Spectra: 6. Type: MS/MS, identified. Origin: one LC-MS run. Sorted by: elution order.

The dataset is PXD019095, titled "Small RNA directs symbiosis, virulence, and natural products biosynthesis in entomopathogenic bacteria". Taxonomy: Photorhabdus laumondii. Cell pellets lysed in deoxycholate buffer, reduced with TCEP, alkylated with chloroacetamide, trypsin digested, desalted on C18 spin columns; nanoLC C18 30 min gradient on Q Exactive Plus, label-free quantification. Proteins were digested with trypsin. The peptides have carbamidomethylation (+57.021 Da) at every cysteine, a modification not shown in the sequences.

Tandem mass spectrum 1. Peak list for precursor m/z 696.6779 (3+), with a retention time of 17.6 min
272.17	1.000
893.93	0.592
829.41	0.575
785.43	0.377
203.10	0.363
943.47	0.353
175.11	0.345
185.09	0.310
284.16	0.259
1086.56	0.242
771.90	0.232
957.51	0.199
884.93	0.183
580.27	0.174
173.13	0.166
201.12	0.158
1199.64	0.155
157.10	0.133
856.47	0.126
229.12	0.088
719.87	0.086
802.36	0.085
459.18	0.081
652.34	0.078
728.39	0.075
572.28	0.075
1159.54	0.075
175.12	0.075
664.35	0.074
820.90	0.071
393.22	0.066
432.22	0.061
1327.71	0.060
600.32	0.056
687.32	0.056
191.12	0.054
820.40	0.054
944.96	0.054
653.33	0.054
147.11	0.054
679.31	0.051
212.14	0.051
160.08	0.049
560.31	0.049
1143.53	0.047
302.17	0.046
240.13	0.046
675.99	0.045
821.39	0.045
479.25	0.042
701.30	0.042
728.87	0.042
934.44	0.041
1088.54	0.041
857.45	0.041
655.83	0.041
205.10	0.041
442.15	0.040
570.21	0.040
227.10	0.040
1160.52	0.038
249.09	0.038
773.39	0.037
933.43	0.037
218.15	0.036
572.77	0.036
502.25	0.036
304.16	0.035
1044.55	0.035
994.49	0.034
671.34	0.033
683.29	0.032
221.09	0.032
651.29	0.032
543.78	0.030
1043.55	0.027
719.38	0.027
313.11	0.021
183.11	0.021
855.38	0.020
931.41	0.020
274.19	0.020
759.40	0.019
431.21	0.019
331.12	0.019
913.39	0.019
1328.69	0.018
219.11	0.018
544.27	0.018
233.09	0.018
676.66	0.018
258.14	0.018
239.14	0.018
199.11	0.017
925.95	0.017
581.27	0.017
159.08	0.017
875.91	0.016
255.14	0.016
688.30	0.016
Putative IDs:
#1 TTVEN(+0.98)SQQLETAPQKQER [fairly high]
Calculated monoisotopic mass: 2087.0131 Da; Observed mass: 2087.012 Da; Residues the ladder does not order: P13-Q14
Assignments: 175.12 (y1); 304.16 (y2); 432.22 (y3); 560.31 (y4); 785.43 (y6); 393.22 (y6++); 856.47 (y7); 957.51 (y8); 1086.56 (y9); 543.78 (y9++); 1199.64 (y10); 600.32 (y10++); 1327.71 (y11); 664.35 (y11++); 728.39 (y12++); 771.90 (y13++); 829.41 (y14++); 893.93 (y15++); 943.47 (y16++); 203.10 (b2); 302.17 (b3); 431.21 (b4); 671.34 (y5-NH3); 655.83 (y11-NH3++); 719.38 (y12-H2O++); 719.87 (y12-NH3++); 820.90 (y14-NH3++); 884.93 (y15-H2O++); 185.09 (b2-H2O); 284.16 (b3-H2O); 820.40 (b15-NH3++); 175.11 (a2); 173.13 (int(TV-CO)); 183.11 (int(TV-H2O)); 201.12 (int(TV)); 229.12 (int(VE)); 313.11 (int(N(+0.98)SQ-H2O)); 331.12 (int(N(+0.98)SQ)); 459.18 (int(N(+0.98)SQQ)); 544.27 (y9++ isotope); 821.39 (y14-NH3++ isotope)

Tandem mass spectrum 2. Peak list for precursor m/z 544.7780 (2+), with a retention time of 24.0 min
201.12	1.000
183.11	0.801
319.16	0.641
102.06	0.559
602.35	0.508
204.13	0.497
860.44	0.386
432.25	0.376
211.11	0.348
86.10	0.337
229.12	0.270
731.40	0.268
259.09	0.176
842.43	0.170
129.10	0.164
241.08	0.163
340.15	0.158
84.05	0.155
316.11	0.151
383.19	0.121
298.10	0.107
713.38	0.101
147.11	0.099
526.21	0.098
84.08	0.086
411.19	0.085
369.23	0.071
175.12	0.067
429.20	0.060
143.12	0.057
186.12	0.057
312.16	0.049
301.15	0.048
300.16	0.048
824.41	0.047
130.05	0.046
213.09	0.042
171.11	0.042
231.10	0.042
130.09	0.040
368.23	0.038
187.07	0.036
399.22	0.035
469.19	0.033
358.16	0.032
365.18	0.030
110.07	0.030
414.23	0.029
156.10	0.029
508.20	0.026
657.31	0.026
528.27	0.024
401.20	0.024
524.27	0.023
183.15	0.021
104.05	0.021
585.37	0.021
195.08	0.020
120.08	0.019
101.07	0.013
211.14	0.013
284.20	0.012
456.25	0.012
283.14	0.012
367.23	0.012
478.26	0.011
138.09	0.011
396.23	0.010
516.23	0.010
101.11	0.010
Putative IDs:
#1 EVEEGLIN(+0.98)GK [high]
Calculated monoisotopic mass: 1087.5397 Da; Observed mass: 1087.541 Da; Residues the ladder does not order: E1-V2, G5-L6
Assignments: 147.11 (y1); 204.13 (y2); 319.16 (y3); 432.25 (y4); 602.35 (y6); 731.40 (y7); 860.44 (y8); 229.12 (b2); 358.16 (b3); 657.31 (b6); 129.10 (y1-H2O); 130.09 (y1-NH3); 186.12 (y2-H2O); 301.15 (y3-H2O); 414.23 (y4-H2O); 713.38 (y7-H2O); 842.43 (y8-H2O); 211.11 (b2-H2O); 340.15 (b3-H2O); 469.19 (b4-H2O); 526.21 (b5-H2O); 102.06 (a1); 201.12 (a2); 143.12 (int(GL-CO)); 171.11 (int(GL)); 187.07 (int(EG)); 231.10 (int(EE-CO)); 241.08 (int(EE-H2O)); 259.09 (int(EE)); 284.20 (int(GLI)); 298.10 (int(EEG-H2O)); 300.16 (int(EGL)); 316.11 (int(EEG)); 399.22 (int(GLIN(+0.98))); 429.20 (int(EEGL)); 84.05 (imm(E-H2O)); 84.08 (imm(K-NH3)); 86.10 (imm(L/I)); 101.11 (imm(K))

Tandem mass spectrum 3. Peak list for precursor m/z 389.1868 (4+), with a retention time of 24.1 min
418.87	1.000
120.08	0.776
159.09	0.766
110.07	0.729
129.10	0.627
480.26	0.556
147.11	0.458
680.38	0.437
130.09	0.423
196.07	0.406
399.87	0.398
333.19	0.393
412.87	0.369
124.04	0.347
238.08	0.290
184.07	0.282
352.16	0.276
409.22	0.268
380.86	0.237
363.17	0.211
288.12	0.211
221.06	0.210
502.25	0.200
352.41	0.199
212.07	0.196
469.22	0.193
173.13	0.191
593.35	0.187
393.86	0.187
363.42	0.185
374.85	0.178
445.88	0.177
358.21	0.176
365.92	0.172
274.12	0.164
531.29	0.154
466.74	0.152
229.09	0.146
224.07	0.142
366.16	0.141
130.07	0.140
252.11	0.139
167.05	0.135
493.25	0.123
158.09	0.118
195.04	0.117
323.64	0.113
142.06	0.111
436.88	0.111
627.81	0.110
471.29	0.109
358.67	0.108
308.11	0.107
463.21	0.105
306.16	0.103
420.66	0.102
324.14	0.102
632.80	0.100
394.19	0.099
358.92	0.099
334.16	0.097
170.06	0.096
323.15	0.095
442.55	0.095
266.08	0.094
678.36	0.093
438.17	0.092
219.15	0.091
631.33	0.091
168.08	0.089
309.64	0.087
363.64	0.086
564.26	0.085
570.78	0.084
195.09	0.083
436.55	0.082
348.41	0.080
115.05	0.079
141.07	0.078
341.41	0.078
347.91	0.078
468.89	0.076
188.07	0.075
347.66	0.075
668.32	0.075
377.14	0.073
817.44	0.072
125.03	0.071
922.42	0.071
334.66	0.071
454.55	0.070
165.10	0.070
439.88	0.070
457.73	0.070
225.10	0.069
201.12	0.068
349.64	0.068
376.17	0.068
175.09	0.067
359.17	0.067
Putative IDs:
#1 NNAGGHAN(+0.98)HSLFWK [high]
Calculated monoisotopic mass: 1552.7171 Da; Observed mass: 1552.718 Da; Residues the ladder does not order: none
Assignments: 147.11 (y1); 333.19 (y2); 480.26 (y3); 593.35 (y4); 680.38 (y5); 817.44 (y6); 409.22 (y6++); 466.74 (y7++); 502.25 (y8++); 570.78 (y9++); 380.86 (y9+++); 399.87 (y10+++); 627.81 (y11++); 418.87 (y11+++); 442.55 (y12+++); 229.09 (b2); 129.10 (y1-H2O); 130.09 (y1-NH3); 457.73 (y7-H2O++); 493.25 (y8-H2O++); 212.07 (b2-NH3); 115.05 (int(GG)); 173.13 (int(SL-CO)); 195.09 (int(GH)); 201.12 (int(SL)); 225.10 (int(HS)); 252.11 (int(GGH)); 306.16 (int(FW-CO)); 323.15 (int(AGGH)); 324.14 (int(HAN(+0.98))); 334.16 (int(FW)); 110.07 (imm(H)); 120.08 (imm(F)); 159.09 (imm(W))

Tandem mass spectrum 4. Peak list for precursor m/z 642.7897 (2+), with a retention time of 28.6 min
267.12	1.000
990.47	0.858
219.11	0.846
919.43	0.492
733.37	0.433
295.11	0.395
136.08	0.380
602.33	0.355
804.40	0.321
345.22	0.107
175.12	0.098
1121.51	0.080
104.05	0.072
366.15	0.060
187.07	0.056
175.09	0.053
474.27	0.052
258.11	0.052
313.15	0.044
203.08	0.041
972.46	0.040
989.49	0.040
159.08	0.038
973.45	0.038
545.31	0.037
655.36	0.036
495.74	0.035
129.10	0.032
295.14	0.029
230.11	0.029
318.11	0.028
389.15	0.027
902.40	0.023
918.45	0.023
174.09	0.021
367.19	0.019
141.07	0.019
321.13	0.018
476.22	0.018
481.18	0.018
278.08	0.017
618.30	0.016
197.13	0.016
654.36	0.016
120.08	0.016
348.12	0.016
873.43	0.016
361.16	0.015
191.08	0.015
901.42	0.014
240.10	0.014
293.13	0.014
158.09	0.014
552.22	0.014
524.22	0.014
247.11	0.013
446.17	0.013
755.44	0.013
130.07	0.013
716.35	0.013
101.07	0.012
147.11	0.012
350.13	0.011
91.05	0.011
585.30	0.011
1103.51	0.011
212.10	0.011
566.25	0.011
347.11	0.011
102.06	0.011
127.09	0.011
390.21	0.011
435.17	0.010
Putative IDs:
#1 YMAN(+0.98)AMGAEGIR [high]
Calculated monoisotopic mass: 1283.5638 Da; Observed mass: 1283.565 Da; Residues the ladder does not order: G10-I11
Assignments: 175.12 (y1); 345.22 (y3); 474.27 (y4); 545.31 (y5); 602.33 (y6); 733.37 (y7); 367.19 (y7++); 804.40 (y8); 919.43 (y9); 990.47 (y10); 495.74 (y10++); 1121.51 (y11); 295.11 (b2); 366.15 (b3); 481.18 (b4); 552.22 (b5); 158.09 (y1-NH3); 585.30 (y6-NH3); 716.35 (y7-NH3); 901.42 (y9-H2O); 902.40 (y9-NH3); 972.46 (y10-H2O); 973.45 (y10-NH3); 1103.51 (y11-H2O); 267.12 (a2); 524.22 (a5); 159.08 (int(AN(+0.98)-CO)); 175.09 (int(MA-CO)); 187.07 (int(AN(+0.98))); 203.08 (int(MA)); 258.11 (int(AN(+0.98)A)); 318.11 (int(MAN(+0.98))); 389.15 (int(MAN(+0.98)A)); 102.06 (imm(E)); 104.05 (imm(M)); 136.08 (imm(Y))

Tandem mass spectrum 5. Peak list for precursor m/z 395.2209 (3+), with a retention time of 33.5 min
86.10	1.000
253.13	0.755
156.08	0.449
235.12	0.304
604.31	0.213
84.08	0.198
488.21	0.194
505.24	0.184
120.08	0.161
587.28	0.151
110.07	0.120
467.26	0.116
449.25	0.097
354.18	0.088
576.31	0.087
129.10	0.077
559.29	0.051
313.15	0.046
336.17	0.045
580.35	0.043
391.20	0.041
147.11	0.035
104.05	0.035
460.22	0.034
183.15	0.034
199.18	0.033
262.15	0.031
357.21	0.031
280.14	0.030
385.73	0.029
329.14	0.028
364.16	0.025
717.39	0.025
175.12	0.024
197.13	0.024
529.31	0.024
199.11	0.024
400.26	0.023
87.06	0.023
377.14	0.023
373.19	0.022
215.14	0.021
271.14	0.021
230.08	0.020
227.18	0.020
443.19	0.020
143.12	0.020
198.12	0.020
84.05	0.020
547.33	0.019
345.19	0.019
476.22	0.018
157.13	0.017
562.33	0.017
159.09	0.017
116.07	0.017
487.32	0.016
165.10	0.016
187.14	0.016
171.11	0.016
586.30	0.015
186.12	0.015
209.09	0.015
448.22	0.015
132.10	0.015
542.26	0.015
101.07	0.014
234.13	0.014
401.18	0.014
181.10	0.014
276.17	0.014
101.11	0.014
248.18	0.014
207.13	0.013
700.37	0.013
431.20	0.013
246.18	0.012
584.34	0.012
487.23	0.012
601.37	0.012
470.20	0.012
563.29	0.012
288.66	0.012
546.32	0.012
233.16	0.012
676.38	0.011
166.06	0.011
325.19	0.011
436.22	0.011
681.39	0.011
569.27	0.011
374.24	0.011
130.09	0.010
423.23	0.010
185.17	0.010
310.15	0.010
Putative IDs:
#1 KFDNVLLTPH [high]
Calculated monoisotopic mass: 1182.6397 Da; Observed mass: 1182.641 Da; Residues the ladder does not order: K1-F2
Assignments: 156.08 (y1); 253.13 (y2); 354.18 (y3); 467.26 (y4); 234.13 (y4++); 580.35 (y5); 276.17 (b2); 391.20 (b3); 505.24 (b4); 604.31 (b5); 717.39 (b6); 235.12 (y2-H2O); 336.17 (y3-H2O); 449.25 (y4-H2O); 562.33 (y5-H2O); 373.19 (b3-H2O); 487.23 (b4-H2O); 488.21 (b4-NH3); 586.30 (b5-H2O); 587.28 (b5-NH3); 700.37 (b6-NH3); 101.11 (a1); 248.18 (a2); 576.31 (a5); 171.11 (int(TP-CO)); 181.10 (int(TP-H2O)); 187.14 (int(LT-CO)); 197.13 (int(LT-H2O)); 199.11 (int(TP)); 199.18 (int(LL-CO)); 215.14 (int(LT)); 227.18 (int(LL)); 230.08 (int(DN)); 329.14 (int(DNV)); 377.14 (int(FDN)); 476.22 (int(FDNV)); 84.08 (imm(K-NH3)); 86.10 (imm(L/I)); 87.06 (imm(N)); 110.07 (imm(H)); 120.08 (imm(F))

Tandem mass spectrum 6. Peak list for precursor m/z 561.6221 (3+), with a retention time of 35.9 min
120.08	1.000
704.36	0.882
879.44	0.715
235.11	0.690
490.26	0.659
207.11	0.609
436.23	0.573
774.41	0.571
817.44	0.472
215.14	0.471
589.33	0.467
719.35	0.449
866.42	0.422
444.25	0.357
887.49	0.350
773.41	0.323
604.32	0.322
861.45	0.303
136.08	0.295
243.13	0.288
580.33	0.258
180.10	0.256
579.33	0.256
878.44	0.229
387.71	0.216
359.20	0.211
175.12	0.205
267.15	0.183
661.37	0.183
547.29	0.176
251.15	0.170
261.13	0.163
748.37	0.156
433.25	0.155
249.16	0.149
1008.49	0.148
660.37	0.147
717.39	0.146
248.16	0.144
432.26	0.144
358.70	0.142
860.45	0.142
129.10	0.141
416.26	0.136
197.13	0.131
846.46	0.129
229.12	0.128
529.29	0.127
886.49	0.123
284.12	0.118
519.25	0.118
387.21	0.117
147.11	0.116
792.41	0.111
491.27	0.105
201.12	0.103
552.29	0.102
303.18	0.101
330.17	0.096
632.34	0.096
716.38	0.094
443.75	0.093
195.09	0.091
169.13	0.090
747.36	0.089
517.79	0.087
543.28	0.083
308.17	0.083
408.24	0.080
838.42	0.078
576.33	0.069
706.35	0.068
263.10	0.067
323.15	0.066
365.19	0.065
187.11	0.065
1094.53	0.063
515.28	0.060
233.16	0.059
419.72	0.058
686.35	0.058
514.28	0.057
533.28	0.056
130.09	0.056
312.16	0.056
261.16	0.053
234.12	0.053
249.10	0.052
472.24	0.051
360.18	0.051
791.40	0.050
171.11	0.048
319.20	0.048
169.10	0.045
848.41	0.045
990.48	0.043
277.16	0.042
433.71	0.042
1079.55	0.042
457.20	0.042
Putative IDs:
#1 LHGGAPAN(+0.98)FLDVGGGATK [high]
Calculated monoisotopic mass: 1681.8424 Da; Observed mass: 1681.844 Da; Residues the ladder does not order: L1-H2
Assignments: 147.11 (y1); 248.16 (y2); 319.20 (y3); 490.26 (y6); 589.33 (y7); 704.36 (y8); 817.44 (y9); 1079.55 (y11); 251.15 (b2); 308.17 (b3); 365.19 (b4); 436.23 (b5); 533.28 (b6); 267.15 (b6++); 604.32 (b7); 719.35 (b8); 360.18 (b8++); 866.42 (b9); 433.71 (b9++); 1094.53 (b11); 129.10 (y1-H2O); 130.09 (y1-NH3); 180.10 (y4-NH3++); 686.35 (y8-H2O); 515.28 (b6-H2O); 848.41 (b9-H2O); 408.24 (a5); 576.33 (a7); 838.42 (a9); 284.12 (int(PAN(+0.98))); 323.15 (int(HGGA)); 120.08 (imm(F)); 491.27 (y6 isotope)